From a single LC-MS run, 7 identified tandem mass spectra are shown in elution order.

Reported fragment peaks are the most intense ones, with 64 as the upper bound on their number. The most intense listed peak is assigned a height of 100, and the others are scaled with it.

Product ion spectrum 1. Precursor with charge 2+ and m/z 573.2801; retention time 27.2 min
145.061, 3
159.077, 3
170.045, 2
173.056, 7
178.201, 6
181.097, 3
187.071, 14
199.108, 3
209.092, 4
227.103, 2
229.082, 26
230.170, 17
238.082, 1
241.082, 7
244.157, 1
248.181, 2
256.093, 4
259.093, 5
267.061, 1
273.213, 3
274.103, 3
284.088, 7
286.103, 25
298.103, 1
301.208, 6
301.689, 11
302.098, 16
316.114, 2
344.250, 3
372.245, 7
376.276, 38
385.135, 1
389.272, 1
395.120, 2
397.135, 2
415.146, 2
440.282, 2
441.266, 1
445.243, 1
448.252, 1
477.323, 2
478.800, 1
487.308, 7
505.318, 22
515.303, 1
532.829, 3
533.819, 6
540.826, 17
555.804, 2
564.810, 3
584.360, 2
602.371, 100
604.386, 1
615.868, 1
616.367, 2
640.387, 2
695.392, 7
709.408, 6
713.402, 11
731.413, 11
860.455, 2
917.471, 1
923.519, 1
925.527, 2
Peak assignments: y(1) 376.276, y(2) 505.318, y(3) 602.371, y(4) 731.413, y(5) 860.455, y(6) 917.471, b(2) 229.082, b(3) 286.103, b(4) 415.146, y(2)-H2O 487.308, y(3)-H2O 584.360, y(4)-H2O 713.402, b(4)-H2O 397.135, internal-DG-CO 145.061, internal-GE-CO 159.077, internal-DG 173.056, internal-GE 187.071, internal-EP-CO 199.108, internal-EP-H2O 209.092, internal-EP 227.103, internal-EE-H2O 241.082, internal-EE 259.093, internal-DGE-H2O 284.088, internal-GEE-H2O 298.103, internal-DGE 302.098, internal-GEE 316.114, whole tag 230.170
Peptide: [Acetyl]-ADGEEPEK[TMT6plex]
Estimated probability: 0.99
Modifications: acetylation on the N-terminus and a TMT 6/10/11-plex tag on K8 | Monoisotopic mass: 1144.5451 Da | Matched intensity: 74% | Observed mass: 1144.546 Da

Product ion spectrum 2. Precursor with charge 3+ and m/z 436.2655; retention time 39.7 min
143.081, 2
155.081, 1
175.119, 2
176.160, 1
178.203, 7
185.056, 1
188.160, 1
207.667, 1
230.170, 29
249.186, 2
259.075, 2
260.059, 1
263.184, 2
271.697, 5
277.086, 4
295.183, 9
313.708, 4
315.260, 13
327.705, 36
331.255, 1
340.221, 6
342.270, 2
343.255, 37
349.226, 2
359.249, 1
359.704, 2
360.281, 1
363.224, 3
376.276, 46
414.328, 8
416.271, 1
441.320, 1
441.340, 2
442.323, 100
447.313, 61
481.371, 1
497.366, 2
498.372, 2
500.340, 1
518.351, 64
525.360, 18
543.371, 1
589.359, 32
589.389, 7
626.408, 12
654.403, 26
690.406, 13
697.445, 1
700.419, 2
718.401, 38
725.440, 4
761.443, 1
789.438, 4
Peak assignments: y(1) 376.276, y(2) 447.313, y(3) 518.351, y(4) 589.389, b(1) 343.255, b(2) 442.323, b(3) 589.359, b(4) 718.401, b(5) 789.438, y(1)-NH3 359.249, y(3)-H2O 500.340, y(5)-H2O 700.419, b(3)-CH4SO 525.360, b(4)-CH4SO 654.403, b(5)-CH4SO 725.440, a(1) 315.260, a(2) 414.328, a(4) 690.406, a(5) 761.443, internal-AA 143.081, internal-M[Oxidation]E-H2O 259.075, internal-M[Oxidation]E 277.086, whole tag 230.170
Peptide: [TMT6plex]-IVM[Oxidation]EAAAK[TMT6plex]
Estimated probability: 0.99
Modifications: a TMT 6/10/11-plex tag on the N-terminus, oxidation on M3 and a TMT 6/10/11-plex tag on K8 | Monoisotopic mass: 1305.7732 Da | Matched intensity: 82% | Observed mass: 1305.775 Da

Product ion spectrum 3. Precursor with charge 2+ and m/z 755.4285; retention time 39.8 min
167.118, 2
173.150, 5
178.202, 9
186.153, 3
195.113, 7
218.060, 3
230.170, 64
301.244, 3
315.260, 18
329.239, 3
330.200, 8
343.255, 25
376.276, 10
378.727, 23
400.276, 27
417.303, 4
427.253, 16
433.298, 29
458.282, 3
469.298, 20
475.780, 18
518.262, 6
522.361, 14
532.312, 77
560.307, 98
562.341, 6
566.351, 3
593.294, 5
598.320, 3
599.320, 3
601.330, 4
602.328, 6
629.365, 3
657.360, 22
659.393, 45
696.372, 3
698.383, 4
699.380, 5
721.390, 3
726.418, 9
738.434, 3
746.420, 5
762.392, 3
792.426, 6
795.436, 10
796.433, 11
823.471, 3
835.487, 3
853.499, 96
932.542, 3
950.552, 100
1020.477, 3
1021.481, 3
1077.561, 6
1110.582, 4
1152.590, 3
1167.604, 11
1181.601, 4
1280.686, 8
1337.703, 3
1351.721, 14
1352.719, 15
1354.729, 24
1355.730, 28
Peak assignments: y(1) 376.276, y(2) 433.298, y(3) 562.341, y(4) 659.393, y(5)++ 378.727, y(6) 853.499, y(6)++ 427.253, y(7) 950.552, y(7)++ 475.780, y(8) 1110.582, y(9) 1167.604, b(1) 343.255, b(2) 400.276, b(3) 560.307, b(4) 657.360, b(8) 1077.561, y(5)-H2O 738.434, y(6)-H2O 835.487, y(7)-H2O 932.542, a(1) 315.260, a(3) 532.312, a(4) 629.365, p-H2O++ 746.420, internal-PP-CO 167.118, internal-PP 195.113, internal-GC[Carbamidomethyl] 218.060, internal-PPPPE 518.262, whole tag 230.170
Peptide: [TMT6plex]-LGC[Carbamidomethyl]PPPPEGK[TMT6plex]
Estimated probability: 0.99
Modifications: a TMT 6/10/11-plex tag on the N-terminus, carbamidomethylation on C3 and a TMT 6/10/11-plex tag on K10 | Monoisotopic mass: 1508.8427 Da | Matched intensity: 74% | Observed mass: 1508.842 Da

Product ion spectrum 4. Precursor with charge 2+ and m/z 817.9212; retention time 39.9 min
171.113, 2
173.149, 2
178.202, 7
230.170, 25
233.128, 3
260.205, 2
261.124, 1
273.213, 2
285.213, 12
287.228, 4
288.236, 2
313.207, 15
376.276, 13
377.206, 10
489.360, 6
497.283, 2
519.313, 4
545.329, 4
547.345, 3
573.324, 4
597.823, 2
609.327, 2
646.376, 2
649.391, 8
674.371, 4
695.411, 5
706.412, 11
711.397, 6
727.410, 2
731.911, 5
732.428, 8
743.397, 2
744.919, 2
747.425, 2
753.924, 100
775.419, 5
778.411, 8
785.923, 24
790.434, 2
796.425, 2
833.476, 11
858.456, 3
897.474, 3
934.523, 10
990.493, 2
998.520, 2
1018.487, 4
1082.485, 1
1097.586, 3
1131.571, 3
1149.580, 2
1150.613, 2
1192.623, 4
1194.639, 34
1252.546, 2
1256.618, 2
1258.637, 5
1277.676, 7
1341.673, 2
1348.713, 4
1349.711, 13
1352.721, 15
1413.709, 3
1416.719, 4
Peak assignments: y(1) 376.276, y(2) 489.360, y(3) 649.391, y(4) 796.425, y(5) 897.474, y(6) 998.520, y(8) 1258.637, b(1) 377.206, y(4)-CH4SO 732.428, y(4)-H2O 778.411, y(5)-CH4SO 833.476, y(6)-CH4SO 934.523, y(7)-CH4SO 1097.586, y(8)-CH4SO 1194.639, b(3)-CH4SO 573.324, b(4)-CH4SO 674.371, b(5)-CH4SO 775.419, b(7)-CH4SO 1082.485, a(3) 609.327, p-CH4SO++ 785.923, whole tag 230.170
Peptide: [TMT6plex]-M[Oxidation]PYTTM[Oxidation]C[Carbamidomethyl]IK[TMT6plex]
Estimated probability: 0.90
Modifications: a TMT 6/10/11-plex tag on the N-terminus, oxidation on M1, oxidation on M6, carbamidomethylation on C7 and a TMT 6/10/11-plex tag on K9 | Monoisotopic mass: 1633.8284 Da | Matched intensity: 40% | Observed mass: 1633.828 Da

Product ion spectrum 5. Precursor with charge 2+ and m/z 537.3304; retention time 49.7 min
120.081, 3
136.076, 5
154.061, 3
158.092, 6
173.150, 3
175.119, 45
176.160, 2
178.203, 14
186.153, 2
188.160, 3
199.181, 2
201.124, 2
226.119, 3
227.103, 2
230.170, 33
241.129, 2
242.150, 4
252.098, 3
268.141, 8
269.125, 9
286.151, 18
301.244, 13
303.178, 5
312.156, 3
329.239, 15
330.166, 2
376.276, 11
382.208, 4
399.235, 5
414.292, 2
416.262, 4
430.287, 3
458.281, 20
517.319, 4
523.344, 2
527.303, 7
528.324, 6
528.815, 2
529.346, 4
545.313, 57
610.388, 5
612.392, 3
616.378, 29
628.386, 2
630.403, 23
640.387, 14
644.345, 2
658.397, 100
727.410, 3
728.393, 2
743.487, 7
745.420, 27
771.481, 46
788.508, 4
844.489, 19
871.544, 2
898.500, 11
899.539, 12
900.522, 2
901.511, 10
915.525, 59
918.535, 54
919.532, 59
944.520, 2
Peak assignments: y(1) 175.119, y(2) 303.178, y(3) 416.262, y(4) 529.346, y(5) 616.378, y(6) 745.420, b(1) 329.239, b(2) 458.281, b(3) 545.313, b(4) 658.397, b(5) 771.481, b(6) 899.539, y(1)-NH3 158.092, y(2)-NH3 286.151, y(3)-NH3 399.235, y(6)-H2O 727.410, y(6)-NH3 728.393, b(3)-H2O 527.303, b(4)-H2O 640.387, a(1) 301.244, a(2) 430.287, a(3) 517.319, a(4) 630.403, a(5) 743.487, a(6) 871.544, p-H2O++ 528.324, p-NH3++ 528.815, internal-SL 201.124, internal-IQ 242.150, internal-ESL-H2O 312.156, internal-ESL 330.166, whole tag 230.170
Peptide: [TMT6plex]-VESLIQR
Estimated probability: 0.99
Modifications: a TMT 6/10/11-plex tag on the N-terminus | Monoisotopic mass: 1072.6443 Da | Matched intensity: 62% | Observed mass: 1072.646 Da

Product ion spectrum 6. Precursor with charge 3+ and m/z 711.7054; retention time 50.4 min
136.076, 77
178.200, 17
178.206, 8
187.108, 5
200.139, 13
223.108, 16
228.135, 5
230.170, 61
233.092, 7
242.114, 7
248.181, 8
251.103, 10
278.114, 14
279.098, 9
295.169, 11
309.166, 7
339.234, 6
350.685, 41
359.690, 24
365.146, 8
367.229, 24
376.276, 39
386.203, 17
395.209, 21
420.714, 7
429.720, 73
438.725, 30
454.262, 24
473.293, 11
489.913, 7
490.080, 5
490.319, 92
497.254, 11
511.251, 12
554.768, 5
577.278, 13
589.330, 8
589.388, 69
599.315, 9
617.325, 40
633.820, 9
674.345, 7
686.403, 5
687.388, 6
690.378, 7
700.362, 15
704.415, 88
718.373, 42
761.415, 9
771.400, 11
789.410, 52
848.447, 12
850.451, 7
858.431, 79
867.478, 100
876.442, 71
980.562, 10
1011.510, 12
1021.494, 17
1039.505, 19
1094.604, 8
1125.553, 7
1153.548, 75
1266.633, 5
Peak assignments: y(1) 376.276, y(2) 490.319, y(3) 589.388, y(4) 704.415, y(5) 867.478, y(6) 980.562, y(7) 1094.604, b(1) 367.229, b(2) 454.262, b(3) 617.325, b(3)++ 309.166, b(4) 718.373, b(4)++ 359.690, b(5) 789.410, b(5)++ 395.209, b(6) 876.442, b(6)++ 438.725, b(7) 1039.505, b(8) 1153.548, b(8)++ 577.278, b(9) 1266.633, b(9)++ 633.820, y(2)-NH3 473.293, y(4)-H2O 686.403, y(4)-NH3 687.388, y(5)-NH3 850.451, b(3)-H2O 599.315, b(4)-H2O 700.362, b(4)-H2O++ 350.685, b(5)-H2O 771.400, b(5)-H2O++ 386.203, b(6)-H2O 858.431, b(6)-H2O++ 429.720, b(7)-H2O 1021.494, b(7)-H2O++ 511.251, a(1) 339.234, a(3) 589.330, a(4) 690.378, a(5) 761.415, a(6) 848.447, a(7) 1011.510, a(8) 1125.553, internal-NI-CO 200.139, internal-SY-CO 223.108, internal-NI 228.135, internal-SY-H2O 233.092, internal-SY 251.103, internal-YN 278.114, internal-YD 279.098, internal-SYN 365.146, immonium Y 136.076, whole tag 230.170
Peptide: [TMT6plex]-HSYTASYNIYDVNK[TMT6plex]
Estimated probability: 0.99
Modifications: a TMT 6/10/11-plex tag on the N-terminus and a TMT 6/10/11-plex tag on K14 | Monoisotopic mass: 2132.0944 Da | Matched intensity: 94% | Observed mass: 2132.094 Da

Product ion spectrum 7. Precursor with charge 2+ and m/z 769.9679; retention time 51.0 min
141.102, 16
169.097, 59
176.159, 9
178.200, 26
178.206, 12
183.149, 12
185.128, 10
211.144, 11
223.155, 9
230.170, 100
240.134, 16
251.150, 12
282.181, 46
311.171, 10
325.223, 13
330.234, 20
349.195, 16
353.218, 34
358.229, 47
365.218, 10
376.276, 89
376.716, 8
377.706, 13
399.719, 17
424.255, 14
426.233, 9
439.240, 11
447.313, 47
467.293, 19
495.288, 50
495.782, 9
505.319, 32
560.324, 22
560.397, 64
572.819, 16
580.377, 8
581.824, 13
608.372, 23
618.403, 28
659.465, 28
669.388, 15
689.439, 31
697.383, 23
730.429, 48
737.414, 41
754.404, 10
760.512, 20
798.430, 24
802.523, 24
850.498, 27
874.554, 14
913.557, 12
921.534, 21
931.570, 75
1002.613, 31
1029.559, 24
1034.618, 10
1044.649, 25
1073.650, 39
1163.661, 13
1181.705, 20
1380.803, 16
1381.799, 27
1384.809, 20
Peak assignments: y(1) 376.276, y(2) 505.319, y(3) 618.403, y(4) 689.439, y(5) 802.523, y(6) 931.570, y(7) 1044.649, y(8) 1181.705, b(1) 358.229, b(2) 495.288, b(3) 608.372, b(4) 737.414, b(5) 850.498, b(6) 921.534, b(7) 1034.618, b(8) 1163.661, y(6)-H2O 913.557, a(1) 330.234, a(2) 467.293, a(3) 580.377, whole tag 230.170
Peptide: [TMT6plex]-QHIELALEK[TMT6plex]
Estimated probability: 0.99
Modifications: a TMT 6/10/11-plex tag on the N-terminus and a TMT 6/10/11-plex tag on K9 | Monoisotopic mass: 1537.9234 Da | Matched intensity: 44% | Observed mass: 1537.921 Da

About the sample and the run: This one is from Mus musculus. Recorded for this sample: run type: fraction series; material: liver; genotype: Hlcs floxed; time: 24 h fasted; tmt mix: eGFP-injected control and iCre-injected Hlcs liver knockout; fraction: 4. Enzyme used for proteolysis: trypsin. Instrument and fragmentation method: Orbitrap Fusion Lumos, HCD.